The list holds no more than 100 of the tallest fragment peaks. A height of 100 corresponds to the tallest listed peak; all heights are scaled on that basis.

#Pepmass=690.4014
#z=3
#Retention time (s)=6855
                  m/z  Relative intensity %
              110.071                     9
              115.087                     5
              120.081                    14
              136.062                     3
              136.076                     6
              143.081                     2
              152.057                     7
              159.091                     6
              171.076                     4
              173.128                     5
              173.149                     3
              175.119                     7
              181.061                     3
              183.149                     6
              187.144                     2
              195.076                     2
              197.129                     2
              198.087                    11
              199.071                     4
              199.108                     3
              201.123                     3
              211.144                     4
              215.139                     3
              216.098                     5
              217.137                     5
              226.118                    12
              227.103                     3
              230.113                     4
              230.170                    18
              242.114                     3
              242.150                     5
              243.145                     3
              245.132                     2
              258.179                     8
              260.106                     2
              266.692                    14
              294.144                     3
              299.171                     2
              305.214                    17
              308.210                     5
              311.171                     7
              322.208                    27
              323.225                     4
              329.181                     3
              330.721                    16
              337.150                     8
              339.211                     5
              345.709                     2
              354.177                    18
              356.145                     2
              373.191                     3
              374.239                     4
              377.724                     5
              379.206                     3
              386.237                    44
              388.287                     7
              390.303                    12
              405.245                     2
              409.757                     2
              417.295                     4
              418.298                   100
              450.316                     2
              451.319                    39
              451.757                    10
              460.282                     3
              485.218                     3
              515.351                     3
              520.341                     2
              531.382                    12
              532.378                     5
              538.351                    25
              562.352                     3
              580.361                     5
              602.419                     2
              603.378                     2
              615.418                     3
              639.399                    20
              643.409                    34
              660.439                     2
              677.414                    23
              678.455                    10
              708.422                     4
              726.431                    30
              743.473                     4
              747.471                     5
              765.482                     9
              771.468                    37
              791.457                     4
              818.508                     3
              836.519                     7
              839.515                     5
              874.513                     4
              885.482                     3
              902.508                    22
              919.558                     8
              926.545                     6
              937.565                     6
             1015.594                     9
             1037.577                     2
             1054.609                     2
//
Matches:
* [TMTpro]-LPQQMLQSLSTSK[TMTpro] (very strong, 99%)
Precursor error: -1.2 ppm | Intensity explained: 53% | Backbone bonds with an ion: 12 of 12 | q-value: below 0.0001 | Protein: Cullin-7 (CUL7, Q14999) | Order taken from the database: none
Peak identities: 173.128 int(SL-28); 198.087 int(QS-18); 201.123 int(SL); 216.098 int(QS); 217.137 int(ML-28); 226.118 int(PQ); 242.150 int(LQ); 245.132 int(ML); 260.106 int(QM); 305.214 tag ion; 311.171 int(LQS-18); 329.181 int(LQS); 354.177 int(PQQ); 373.191 int(QML); 390.303 a1; 418.298 b1; 451.319 y1; 485.218 int(PQQM); 515.351 b2; 520.341 y2-18; 538.351 y2; 615.418 a3; 639.399 y3; 643.409 b3; 708.422 y4-18; 726.431 y4; 743.473 a4; 771.468 b4; 839.515 y5; 874.513 a5; 885.482 b5-17; 902.508 b5; 926.545 y6; 1015.594 b6; 1037.577 y7-17; 1054.609 y7

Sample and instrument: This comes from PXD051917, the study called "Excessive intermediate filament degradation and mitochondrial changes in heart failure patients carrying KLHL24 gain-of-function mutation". The sample was prepared from Homo sapiens. The proteins underwent trypsin digestion. Acquired on Orbitrap Exploris 480 with HCD.